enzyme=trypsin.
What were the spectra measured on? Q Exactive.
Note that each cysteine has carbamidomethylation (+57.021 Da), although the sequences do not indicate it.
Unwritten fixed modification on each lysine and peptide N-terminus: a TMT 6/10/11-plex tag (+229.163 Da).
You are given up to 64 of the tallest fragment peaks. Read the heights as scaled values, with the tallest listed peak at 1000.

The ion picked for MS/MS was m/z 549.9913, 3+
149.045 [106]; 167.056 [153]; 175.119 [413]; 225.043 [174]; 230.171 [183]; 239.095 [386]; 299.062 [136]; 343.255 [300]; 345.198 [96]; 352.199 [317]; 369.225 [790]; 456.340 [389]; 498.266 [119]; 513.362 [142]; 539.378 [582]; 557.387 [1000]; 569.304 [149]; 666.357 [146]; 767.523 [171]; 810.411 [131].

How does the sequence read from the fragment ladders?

In neutral form, the 3+ precursor at m/z 549.9913 has a mass of 1646.952 Da.

We read the y series from the C-terminus, starting from water plus a proton (19.018):
y1 175.119: +156.101 = R
y3 369.225: +194.106 = a mass that would fit P + P
y4 498.266: +129.041 = E
y5 569.304: +71.038 = A
y6 666.357: +97.053 = P
y8 810.411: +144.054 = possibly G + S
Going from the last y ion to the whole peptide (MH+): 837.55 = a gap of unknown composition

b series read N-terminus first; origin at a proton (1.007):
b1 343.255: +342.248 = L/I with the terminal +229.16
b2 456.340: +113.085 = L/I
b3 557.387: +101.047 = T
b5 767.523: +210.136 = possibly L/I + P

Between the cleavages of b 767.523 and y 810.411, by the precursor mass: 71.03 = A

That gives LLT(210.136 Da)A(144.054 Da)PAE(194.106 Da)R; these steps do not settle the rest. I and L are not distinguished.

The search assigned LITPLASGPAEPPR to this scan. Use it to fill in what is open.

PL weighs 210.137, for the gap of 210.136.
SG weighs 144.053, for the gap of 144.054.
PP weighs 194.106, for the gap of 194.106.
Whole peptide: calculated 1646.956 Da, measured 1646.952.

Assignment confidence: 0.99
Peak labels:
y1 175.119
y3 369.225
y4 498.266
y5 569.304
y6 666.357
y8 810.411
b1 343.255
b2 456.340
b3 557.387
b5 767.523
y3-NH3 352.199
b3-H2O 539.378
cleaved tag 230.171